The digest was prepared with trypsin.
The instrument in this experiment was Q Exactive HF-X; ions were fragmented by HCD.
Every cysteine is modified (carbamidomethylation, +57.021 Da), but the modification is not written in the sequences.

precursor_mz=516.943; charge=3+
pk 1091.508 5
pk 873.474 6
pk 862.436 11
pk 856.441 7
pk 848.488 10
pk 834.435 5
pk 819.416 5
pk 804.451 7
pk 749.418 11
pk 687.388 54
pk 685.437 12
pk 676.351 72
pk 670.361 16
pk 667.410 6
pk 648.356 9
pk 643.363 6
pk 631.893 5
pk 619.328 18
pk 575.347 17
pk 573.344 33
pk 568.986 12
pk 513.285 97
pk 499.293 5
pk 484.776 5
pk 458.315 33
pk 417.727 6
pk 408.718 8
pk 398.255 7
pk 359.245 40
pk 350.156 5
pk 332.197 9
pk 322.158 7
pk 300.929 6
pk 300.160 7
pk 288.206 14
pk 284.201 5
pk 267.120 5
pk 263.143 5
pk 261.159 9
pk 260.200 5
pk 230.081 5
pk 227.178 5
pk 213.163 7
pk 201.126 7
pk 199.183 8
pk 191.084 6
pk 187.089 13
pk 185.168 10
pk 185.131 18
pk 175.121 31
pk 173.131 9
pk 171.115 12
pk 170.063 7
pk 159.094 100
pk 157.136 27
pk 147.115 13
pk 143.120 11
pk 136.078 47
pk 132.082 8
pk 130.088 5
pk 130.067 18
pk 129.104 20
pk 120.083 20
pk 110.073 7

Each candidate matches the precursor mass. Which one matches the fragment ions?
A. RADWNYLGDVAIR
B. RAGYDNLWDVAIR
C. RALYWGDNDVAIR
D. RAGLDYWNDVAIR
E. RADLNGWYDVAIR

The answer is D, RAGLDYWNDVAIR.

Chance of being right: 0.99
Interpreted peaks: 136.078 -> imm Y, 143.120 -> internal-GL-CO, 157.136 -> internal-AI-CO, 159.094 -> imm W, 171.115 -> internal-GL, 175.121 -> y1, 185.131 -> internal-AI, 230.081 -> internal-ND, 284.201 -> internal-VAI, 288.206 -> y2, 322.158 -> internal-YW-CO, 350.156 -> internal-YW, 359.245 -> y3, 398.255 -> b4, 458.315 -> y4, 513.285 -> b5, 573.344 -> y5, 648.356 -> a6, 670.361 -> y6-NH3, 676.351 -> b6, 687.388 -> y6, 834.435 -> a7, 856.441 -> y7-NH3, 862.436 -> b7, 873.474 -> y7, 1091.508 -> b9